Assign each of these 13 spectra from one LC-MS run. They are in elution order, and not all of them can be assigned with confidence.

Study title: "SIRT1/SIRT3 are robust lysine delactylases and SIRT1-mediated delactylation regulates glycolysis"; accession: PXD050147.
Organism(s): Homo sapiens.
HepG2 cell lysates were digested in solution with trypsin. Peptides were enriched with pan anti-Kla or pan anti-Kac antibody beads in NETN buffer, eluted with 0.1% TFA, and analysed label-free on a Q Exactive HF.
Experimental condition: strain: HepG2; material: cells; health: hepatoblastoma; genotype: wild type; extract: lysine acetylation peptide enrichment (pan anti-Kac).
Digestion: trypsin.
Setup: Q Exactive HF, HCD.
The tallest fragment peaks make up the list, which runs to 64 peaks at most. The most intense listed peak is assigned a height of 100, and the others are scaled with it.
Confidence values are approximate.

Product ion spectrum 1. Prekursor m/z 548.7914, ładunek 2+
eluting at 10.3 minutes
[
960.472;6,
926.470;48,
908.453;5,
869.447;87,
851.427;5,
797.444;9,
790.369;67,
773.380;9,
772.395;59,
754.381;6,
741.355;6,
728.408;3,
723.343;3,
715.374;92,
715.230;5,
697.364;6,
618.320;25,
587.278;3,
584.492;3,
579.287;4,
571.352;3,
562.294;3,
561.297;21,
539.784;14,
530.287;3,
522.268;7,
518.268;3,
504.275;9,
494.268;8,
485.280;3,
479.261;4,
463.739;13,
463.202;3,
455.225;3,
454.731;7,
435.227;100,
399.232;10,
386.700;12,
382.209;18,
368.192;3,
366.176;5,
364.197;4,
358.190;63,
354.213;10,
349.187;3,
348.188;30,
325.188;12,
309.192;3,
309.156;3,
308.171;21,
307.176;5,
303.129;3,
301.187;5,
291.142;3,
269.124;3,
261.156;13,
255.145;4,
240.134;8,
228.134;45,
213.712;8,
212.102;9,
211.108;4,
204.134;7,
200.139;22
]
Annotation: y2 +GK 204.134, y3 +G 261.156, y4 +S 348.188, y6 +GV 504.275, y7 +G 561.297, y8 +G 618.320, y9 +P 715.374, y9++ 358.190, y10 +G 772.395, y10++ 386.700, y11 +P 869.447, y11++ 435.227, y12 +G 926.470, y12++ 463.739, b2 +K[Acetyl]G 228.134, b3 +P 325.188, b4 +G 382.209, b5 +P 479.261, y9-H2O 697.364, y9-H2O++ 349.187, y10-H2O 754.381, y12-H2O 908.453, y12-H2O++ 454.731, y12-NH3++ 455.225, b2-NH3 211.108, b3-H2O 307.176, b4-H2O 364.197, b6-H2O 518.268, a2 200.139, a4 354.213, precursor-H2O++ 539.784, int GPG 212.102, int GPGG 269.124, int GPGP 309.156, int PGPGG 366.176, int PGGGV 368.192
Top candidate: K[Acetyl]GPGPGGGVSGGK, probability 0.98
Mods: acetylation on K1; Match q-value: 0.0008; Taxon: Homo sapiens

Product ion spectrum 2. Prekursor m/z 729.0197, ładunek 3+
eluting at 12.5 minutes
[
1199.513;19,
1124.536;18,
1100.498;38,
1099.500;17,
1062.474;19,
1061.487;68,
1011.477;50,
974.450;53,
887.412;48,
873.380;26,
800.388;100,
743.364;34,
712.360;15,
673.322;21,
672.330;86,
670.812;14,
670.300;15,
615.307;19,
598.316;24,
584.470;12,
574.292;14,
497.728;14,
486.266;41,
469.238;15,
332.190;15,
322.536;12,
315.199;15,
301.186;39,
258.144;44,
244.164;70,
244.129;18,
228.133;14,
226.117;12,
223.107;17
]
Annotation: y2 +PK 244.164, y3 +G 301.186, y5 +GQ 486.266, y6 +E 615.307, y7 +G 672.330, y8 +A 743.364, y9 +G 800.388, y10 +S 887.412, y11 +S 974.450, y12 +S 1061.487, y16++ 673.322, b2 +KD 244.129, b5 +PSK[Acetyl] 598.316, b6 +N 712.360, b10 1011.477, y5-NH3 469.238, b2-H2O 226.117, b10-NH3++ 497.728, int GGL 228.133, int SK[Acetyl] 258.144
Top candidate: KDPSK[Acetyl]NQGGGLSSSGAGEGQGPK, probability 0.95
Mods: acetylation on K5; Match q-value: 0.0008; Taxon: Homo sapiens

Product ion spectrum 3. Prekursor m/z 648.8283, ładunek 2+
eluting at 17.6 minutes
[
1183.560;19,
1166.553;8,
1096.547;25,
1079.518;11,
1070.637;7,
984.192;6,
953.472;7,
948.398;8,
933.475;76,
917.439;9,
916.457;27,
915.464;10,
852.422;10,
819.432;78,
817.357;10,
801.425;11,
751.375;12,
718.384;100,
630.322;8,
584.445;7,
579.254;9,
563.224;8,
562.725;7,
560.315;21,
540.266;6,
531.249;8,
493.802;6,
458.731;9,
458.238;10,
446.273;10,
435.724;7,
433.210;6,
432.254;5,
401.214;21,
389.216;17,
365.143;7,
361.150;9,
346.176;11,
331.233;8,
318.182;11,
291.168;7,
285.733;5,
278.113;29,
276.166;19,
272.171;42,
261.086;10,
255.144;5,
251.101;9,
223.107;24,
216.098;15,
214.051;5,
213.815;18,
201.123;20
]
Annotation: y2 +TR 276.166, y3 +K[Acetyl] 446.273, y4 +N 560.315, y6 +AS 718.384, y7 +T 819.432, y8 +N 933.475, y9 +Y 1096.547, y10 +S 1183.560, b2 +LS 201.123, y5-NH3 630.322, y7-H2O 801.425, y7-H2O++ 401.214, y8-H2O 915.464, y8-NH3 916.457, y8-H2O++ 458.238, y8-NH3++ 458.731, y9-NH3 1079.518, y10-NH3 1166.553, b3-H2O 346.176, int NT 216.098, int SY-CO 223.107, int SY 251.101, int YN 278.113, int SYN 365.143
Top candidate: LSYNTASNK[Acetyl]TR, probability 0.99
Mods: acetylation on K9; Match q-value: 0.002; Taxon: Homo sapiens

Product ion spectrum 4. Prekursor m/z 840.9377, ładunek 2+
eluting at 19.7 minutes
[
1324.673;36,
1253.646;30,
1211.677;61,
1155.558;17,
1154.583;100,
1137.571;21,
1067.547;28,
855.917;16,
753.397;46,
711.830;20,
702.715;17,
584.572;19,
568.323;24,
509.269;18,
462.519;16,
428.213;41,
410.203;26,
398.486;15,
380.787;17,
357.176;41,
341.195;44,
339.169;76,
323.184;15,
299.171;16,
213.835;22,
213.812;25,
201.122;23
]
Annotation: y3 +HGK 341.195, y5 +GK[Acetyl] 568.323, y7 +GQ 753.397, y10 +NLS 1067.547, y11 +S 1154.583, y12 +V 1253.646, y13 +A 1324.673, b3 +EVQ 357.176, b4 +A 428.213, y3-H2O 323.184, y11-NH3 1137.571, b3-H2O 339.169, b4-H2O 410.203, b5-H2O 509.269, a2 201.122, int VQA 299.171
Top candidate: EVQAVSNLSGQGK[Acetyl]HGK, probability 0.90
Mods: acetylation on K13; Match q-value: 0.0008; Taxon: Homo sapiens

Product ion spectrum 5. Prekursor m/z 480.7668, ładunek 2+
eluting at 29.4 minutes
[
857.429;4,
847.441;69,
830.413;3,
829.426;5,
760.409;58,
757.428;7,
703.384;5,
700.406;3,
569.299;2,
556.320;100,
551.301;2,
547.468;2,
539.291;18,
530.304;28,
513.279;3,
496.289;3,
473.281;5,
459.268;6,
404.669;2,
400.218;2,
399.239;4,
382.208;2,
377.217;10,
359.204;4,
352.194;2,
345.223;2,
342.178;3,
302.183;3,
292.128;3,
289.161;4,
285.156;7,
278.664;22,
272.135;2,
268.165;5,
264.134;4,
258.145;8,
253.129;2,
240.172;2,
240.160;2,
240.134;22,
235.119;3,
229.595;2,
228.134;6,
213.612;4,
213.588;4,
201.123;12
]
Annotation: y2 +NR 289.161, y3 +K[Acetyl] 459.268, y4 +P 556.320, y4++ 278.664, y5 +F 703.384, y5++ 352.194, y6 +G 760.409, y7 +S 847.441, b2 +IS 201.123, b3 +G 258.145, y2-NH3 272.135, y4-NH3 539.291, y7-H2O 829.426, y7-NH3 830.413, b3-H2O 240.134, int PK[Acetyl]-CO 240.172, int PK[Acetyl] 268.165, int K[Acetyl]N 285.156, int SGF 292.128, int PK[Acetyl]N 382.208
Top candidate: ISGFPK[Acetyl]NR, probability 0.70; or LSGFPK[Acetyl]NR, probability 0.30
The I/L forms fit the peaks equally well.

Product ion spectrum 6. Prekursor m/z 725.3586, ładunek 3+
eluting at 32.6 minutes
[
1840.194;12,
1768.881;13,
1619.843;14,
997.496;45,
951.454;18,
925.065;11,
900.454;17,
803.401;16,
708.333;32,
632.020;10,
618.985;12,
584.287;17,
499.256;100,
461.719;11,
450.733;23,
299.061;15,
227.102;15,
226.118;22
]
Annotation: y9 803.401, y10 +P 900.454, y10++ 450.733, y11++ +P 499.256, b9 951.454, b7-H2O 708.333, int PQ 226.118, int PE 227.102
Top candidate: ETSHASLPQPEPPGGGGSK[Acetyl]GNK, probability 0.50; or ETSHASLPQPEPPGGGGSKGNK[Acetyl], probability 0.05; or something else, probability 0.45
These differ only in where the modification sits.

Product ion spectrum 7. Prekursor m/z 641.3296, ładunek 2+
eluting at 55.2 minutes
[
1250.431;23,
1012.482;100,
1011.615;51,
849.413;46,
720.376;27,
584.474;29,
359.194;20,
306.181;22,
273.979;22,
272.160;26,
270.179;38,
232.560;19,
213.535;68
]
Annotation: y6 720.376, y7 +E 849.413, y8 +Y 1012.482, b2 +VK[Acetyl] 270.179
Top candidate: VK[Acetyl]YETELAMR, probability 0.90
Mods: acetylation on K2; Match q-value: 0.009; Taxon: Homo sapiens

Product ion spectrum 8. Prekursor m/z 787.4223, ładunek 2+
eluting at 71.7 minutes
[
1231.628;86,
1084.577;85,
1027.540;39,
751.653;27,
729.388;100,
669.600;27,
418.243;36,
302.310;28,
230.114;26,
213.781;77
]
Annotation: y4 418.243, y7 +PVD 729.388, y10 +GAK[Acetyl] 1027.540, y11 +G 1084.577, y12 +F 1231.628, b3 +AAS 230.114
Top candidate: AASIFGGAK[Acetyl]PVDTAAR, probability 0.90
Mods: acetylation on K9; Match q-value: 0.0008; Taxon: Homo sapiens

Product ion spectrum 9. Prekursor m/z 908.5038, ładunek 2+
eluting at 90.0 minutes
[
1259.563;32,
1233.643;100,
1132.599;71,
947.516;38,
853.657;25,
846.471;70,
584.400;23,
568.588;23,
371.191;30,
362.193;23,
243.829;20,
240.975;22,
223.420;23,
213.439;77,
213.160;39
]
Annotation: y7 846.471, y8 +T 947.516, y10 +GQ 1132.599, y11 +T 1233.643, b2 +VL 213.160, int LEQ 371.191
Top candidate: VLEQLTGQTPVFSK[Acetyl]AR, probability 0.90
Mods: acetylation on K14; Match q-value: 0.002; Taxon: Homo sapiens

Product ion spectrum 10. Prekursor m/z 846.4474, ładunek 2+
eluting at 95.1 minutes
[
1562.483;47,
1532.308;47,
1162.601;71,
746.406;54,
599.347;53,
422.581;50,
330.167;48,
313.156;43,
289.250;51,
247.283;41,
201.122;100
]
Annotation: y5 599.347, y6 +F 746.406, y10 1162.601, b2 +SL 201.122, b3 +E 330.167
Top candidate: SLESLDTSLFAK[Acetyl]NPK, probability 0.80; or SLESLDTSLFAKNPK[Acetyl], probability 0.10
These differ only in where the modification sits.
Taxon: Homo sapiens

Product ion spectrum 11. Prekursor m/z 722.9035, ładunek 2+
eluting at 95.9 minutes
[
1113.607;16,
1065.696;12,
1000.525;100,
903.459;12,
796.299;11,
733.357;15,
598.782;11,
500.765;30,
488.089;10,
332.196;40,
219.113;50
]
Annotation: y8 1000.525, y8++ 500.765, y9 +L 1113.607, b2 +AF 219.113, b3 +I 332.196
Top candidate: AFILPK[Acetyl]AEVC[Carbamidomethyl]VR, probability 0.90
Mods: acetylation on K6 and carbamidomethylation on C10; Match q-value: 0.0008; Taxon: Homo sapiens

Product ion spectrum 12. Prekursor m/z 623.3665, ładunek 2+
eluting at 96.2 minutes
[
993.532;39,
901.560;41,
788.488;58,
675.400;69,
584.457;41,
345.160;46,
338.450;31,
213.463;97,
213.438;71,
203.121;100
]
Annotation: y6 675.400, y7 +I 788.488, y8 +L 901.560, b3 +VMN 345.160, a2 203.121
Top candidate: VMNLISK[Acetyl]LSAK, probability 0.70; or VMNLISKLSAK[Acetyl], probability 0.20
These differ only in where the modification sits.

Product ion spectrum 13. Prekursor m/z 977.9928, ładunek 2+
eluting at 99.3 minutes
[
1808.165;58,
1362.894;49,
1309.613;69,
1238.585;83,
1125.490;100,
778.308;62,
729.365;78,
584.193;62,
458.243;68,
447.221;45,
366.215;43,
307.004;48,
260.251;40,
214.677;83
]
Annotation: y4 447.221, y7 +SDE 778.308, y10 +TFV 1125.490, y11 +I 1238.585, y12 +A 1309.613, b4-H2O 458.243
Top candidate: FGTK[Acetyl]GLAITFVSDENDAK, probability 0.90
Mods: acetylation on K4; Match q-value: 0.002